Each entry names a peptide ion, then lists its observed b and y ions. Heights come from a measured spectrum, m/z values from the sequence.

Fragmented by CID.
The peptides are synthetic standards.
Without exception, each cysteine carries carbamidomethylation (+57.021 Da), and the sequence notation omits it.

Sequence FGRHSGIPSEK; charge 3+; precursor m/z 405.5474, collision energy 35
[755.395] 23 (b7)
[717.378] 4 (y7)
[642.311] 10 (b6)
[630.346] 6 (y6)
[573.324] 4 (y5)
[534.765] 37 (b10^2)
[505.773] 2 (y9^2)
[498.257] 13 (b4)
[470.243] 4 (b9^2)
[460.240] 100 (y4)
[427.722] 2 (y8^2)
[426.727] 2 (b8^2)
[378.201] 96 (b7^2)
[363.187] 6 (y3)
[361.198] 2 (b3)
[359.193] 4 (y7^2)
[321.659] 21 (b6^2)
[293.148] 10 (b5^2)
[249.632] 8 (b4^2)
[230.624] 27 (y4^2)
[147.113] 6 (y1)

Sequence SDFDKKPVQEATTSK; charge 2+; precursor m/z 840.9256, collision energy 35
[1478.785] 2 (y13)
[1447.706] 1 (b13)
[1346.659] 3 (b12)
[1331.717] 1 (y12)
[1245.611] 3 (b11)
[1216.690] 4 (y11)
[1174.574] 6 (b10)
[1088.595] 27 (y10)
[1045.531] 2 (b9)
[960.500] 100 (y9)
[917.473] 3 (b8)
[818.404] 4 (b7)
[797.410] 4 (y14^2)
[767.873] 4 (b14^2)
[764.378] 4 (y7)
[739.896] 42 (y13^2)
[724.357] 2 (b13^2)
[721.352] 18 (b6)
[673.833] 1 (b12^2)
[666.362] 6 (y12^2)
[636.320] 4 (y6)
[623.309] 1 (b11^2)
[608.848] 35 (y11^2)
[593.257] 6 (b5)
[544.801] 3 (y10^2)
[507.277] 5 (y5)
[465.162] 10 (b4)
[436.240] 3 (y4)
[350.135] 2 (b3)
[335.193] 2 (y3)

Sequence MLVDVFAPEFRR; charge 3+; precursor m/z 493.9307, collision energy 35
[674.872] 28 (y11^2)
[618.330] 100 (y10^2)
[568.796] 23 (y9^2)
[558.296] 1 (b5)
[511.283] 6 (y8^2)
[478.288] 4 (y3)
[461.748] 8 (y7^2)
[459.227] 1 (b4)
[344.200] 3 (b3)
[245.132] 9 (b2)

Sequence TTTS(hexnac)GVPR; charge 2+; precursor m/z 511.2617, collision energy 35
[819.421] 100 (y6)
[750.352] 2 (b6)
[428.262] 4 (y4)
[410.214] 41 (y6^2)
[272.172] 7 (y2)
[203.103] 3 (b2)

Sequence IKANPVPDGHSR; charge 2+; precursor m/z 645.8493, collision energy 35
[1116.580] 6 (b11)
[1049.512] 56 (y10)
[1029.548] 2 (b10)
[978.475] 23 (y9)
[892.489] 2 (b9)
[864.432] 100 (y8)
[835.467] 38 (b8)
[767.379] 7 (y7)
[720.440] 4 (b7)
[668.311] 98 (y6)
[623.388] 46 (b6)
[589.307] 22 (y11^2)
[571.258] 9 (y5)
[558.793] 1 (b11^2)
[525.260] 6 (y10^2)
[524.319] 3 (b5)
[489.741] 2 (y9^2)
[456.231] 53 (y4)
[432.720] 5 (y8^2)
[427.266] 12 (b4)
[399.210] 3 (y3)
[334.659] 2 (y6^2)
[313.223] 7 (b3)
[262.151] 2 (y2)
[242.186] 6 (b2)

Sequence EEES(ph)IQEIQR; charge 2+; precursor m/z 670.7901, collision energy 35
[1166.461] 6 (b9)
[1082.488] 3 (y8)
[1038.403] 2 (b8)
[953.445] 10 (y7)
[925.319] 3 (b7)
[796.276] 7 (b6)
[786.447] 6 (y6)
[673.363] 5 (y5)
[606.269] 11 (y9^2)
[555.133] 12 (b4)
[545.304] 100 (y4)
[541.748] 43 (y8^2)
[477.226] 2 (y7^2)
[416.262] 59 (y3)
[393.727] 6 (y6^2)
[388.135] 4 (b3)
[337.185] 1 (y5^2)
[303.178] 56 (y2)
[259.092] 5 (b2)

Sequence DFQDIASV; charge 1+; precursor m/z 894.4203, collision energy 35
[777.341] 92 (b7)
[690.309] 100 (b6)
[632.325] 3 (y6)
[619.272] 54 (b5)
[506.188] 22 (b4)
[504.266] 4 (y5)
[391.161] 6 (b3)
[276.155] 1 (y3)

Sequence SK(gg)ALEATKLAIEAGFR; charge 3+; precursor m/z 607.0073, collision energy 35
[1127.642] 2 (b10)
[1004.589] 1 (y9)
[943.521] 3 (b8)
[876.494] 14 (y8)
[815.426] 7 (b7)
[763.410] 26 (y7)
[749.417] 1 (b14^2)
[745.422] 100 (y14^2)
[720.906] 3 (b13^2)
[714.378] 4 (b6)
[709.904] 28 (y13^2)
[692.373] 30 (y6)
[685.388] 8 (b12^2)
[653.362] 13 (y12^2)
[643.341] 4 (b5)
[620.867] 14 (b11^2)
[588.840] 10 (y11^2)
[579.289] 19 (y5)
[564.325] 17 (b10^2)
[553.322] 3 (y10^2)
[528.806] 12 (b9^2)
[514.298] 6 (b4)
[502.798] 5 (y9^2)
[472.264] 2 (b8^2)
[450.246] 17 (y4)
[401.214] 5 (b3)
[379.209] 8 (y3)
[346.690] 2 (y6^2)
[330.177] 6 (b2)
[322.187] 1 (y2)

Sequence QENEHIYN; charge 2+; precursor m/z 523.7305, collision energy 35
[918.395] 4 (y7)
[914.400] 51 (b7)
[789.353] 29 (y6)
[751.337] 65 (b6)
[675.310] 10 (y5)
[638.253] 10 (b5)
[546.267] 20 (y4)
[501.194] 16 (b4)
[459.701] 2 (y7^2)
[457.704] 100 (b7^2)
[409.208] 16 (y3)
[395.180] 18 (y6^2)
[376.172] 12 (b6^2)
[296.124] 92 (y2)
[258.108] 8 (b2)

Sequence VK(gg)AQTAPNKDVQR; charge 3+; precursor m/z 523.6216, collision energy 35
[1028.548] 1 (y9)
[927.501] 1 (y8)
[856.464] 17 (y7)
[759.411] 3 (y6)
[735.395] 16 (y12^2)
[713.394] 12 (b6)
[697.873] 2 (b12^2)
[645.368] 5 (y5)
[642.357] 5 (b5)
[633.844] 1 (b11^2)
[614.326] 100 (y11^2)
[584.309] 9 (b10^2)
[578.807] 9 (y10^2)
[541.309] 2 (b4)
[517.273] 12 (y4)
[514.778] 7 (y9^2)
[464.254] 8 (y8^2)
[428.735] 46 (y7^2)
[413.251] 4 (b3)
[402.246] 14 (y3)
[380.209] 2 (y6^2)
[342.214] 8 (b2)
[323.188] 3 (y5^2)
[303.178] 1 (y2)
[271.158] 15 (b4^2)
[175.119] 1 (y1)

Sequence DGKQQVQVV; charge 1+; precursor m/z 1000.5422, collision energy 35
[885.515] 39 (y8)
[883.463] 100 (b8)
[828.494] 6 (y7)
[784.395] 27 (b7)
[700.399] 3 (y6)
[656.336] 42 (b6)
[572.340] 2 (y5)
[557.268] 8 (b5)
[429.209] 5 (b4)

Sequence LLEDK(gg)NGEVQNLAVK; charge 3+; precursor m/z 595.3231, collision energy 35
[1112.558] 2 (b9)
[1071.579] 1 (y10)
[1013.490] 6 (b8)
[957.536] 2 (y9)
[900.515] 3 (y8)
[884.447] 2 (b7)
[835.939] 18 (y14^2)
[827.426] 7 (b6)
[819.428] 13 (b14^2)
[779.397] 100 (y13^2)
[771.472] 52 (y7)
[734.376] 3 (b12^2)
[714.876] 18 (y12^2)
[713.383] 5 (b5)
[677.833] 2 (b11^2)
[672.404] 35 (y6)
[657.362] 6 (y11^2)
[620.812] 4 (b10^2)
[556.783] 16 (b9^2)
[544.345] 15 (y5)
[536.293] 4 (y10^2)
[507.249] 7 (b8^2)
[479.272] 3 (y9^2)
[471.245] 4 (b4)
[450.761] 2 (y8^2)
[442.727] 1 (b7^2)
[430.302] 3 (y4)
[414.217] 1 (b6^2)
[386.240] 12 (y7^2)
[356.218] 4 (b3)
[336.706] 3 (y6^2)
[317.218] 5 (y3)
[246.181] 4 (y2)
[227.175] 18 (b2)